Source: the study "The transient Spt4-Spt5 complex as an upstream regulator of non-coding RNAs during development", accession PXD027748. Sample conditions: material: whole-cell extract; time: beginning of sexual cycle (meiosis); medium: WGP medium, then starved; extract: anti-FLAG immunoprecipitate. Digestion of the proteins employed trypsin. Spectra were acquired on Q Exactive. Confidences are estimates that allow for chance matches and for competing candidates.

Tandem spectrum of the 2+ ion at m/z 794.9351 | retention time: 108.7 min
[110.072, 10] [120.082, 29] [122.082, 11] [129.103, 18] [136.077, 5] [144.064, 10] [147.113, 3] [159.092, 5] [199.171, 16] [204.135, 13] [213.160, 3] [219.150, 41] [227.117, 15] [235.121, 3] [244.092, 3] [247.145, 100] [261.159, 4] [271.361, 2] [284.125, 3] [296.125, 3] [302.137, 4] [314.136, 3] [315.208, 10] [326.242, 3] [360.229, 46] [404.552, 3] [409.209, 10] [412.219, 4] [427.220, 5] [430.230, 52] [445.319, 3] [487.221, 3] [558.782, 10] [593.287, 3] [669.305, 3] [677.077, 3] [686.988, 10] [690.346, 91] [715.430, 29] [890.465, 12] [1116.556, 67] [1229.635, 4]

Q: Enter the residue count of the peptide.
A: Its length is 14 residues.

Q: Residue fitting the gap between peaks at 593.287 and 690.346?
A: Peak-to-peak difference 97.059; matches proline (P), residue mass 97.053.

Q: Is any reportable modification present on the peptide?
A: Negative.

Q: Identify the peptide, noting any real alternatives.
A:
1) FVLLPESIPYPEGK	99%

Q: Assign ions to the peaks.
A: 120.082 imm F, 129.103 y1-H2O, 136.077 imm Y, 147.113 y1, 204.135 y2, 213.160 internal-VL, 219.150 a2, 247.145 b2, 284.125 internal-PEG, 296.125 internal-PES-H2O, 314.136 internal-PES, 326.242 internal-VLL, 360.229 b3, 412.219 y4-H2O, 427.220 internal-LPES, 430.230 y4, 487.221 internal-PYPE, 558.782 y10++, 593.287 y5, 690.346 y6, 890.465 y8, 1116.556 y10, 1229.635 y11

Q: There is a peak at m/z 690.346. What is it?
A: The ion observed at m/z 690.346 is y6. It represents the last 6 residues (PYPEGK), charge 1+.

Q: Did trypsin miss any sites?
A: Zero.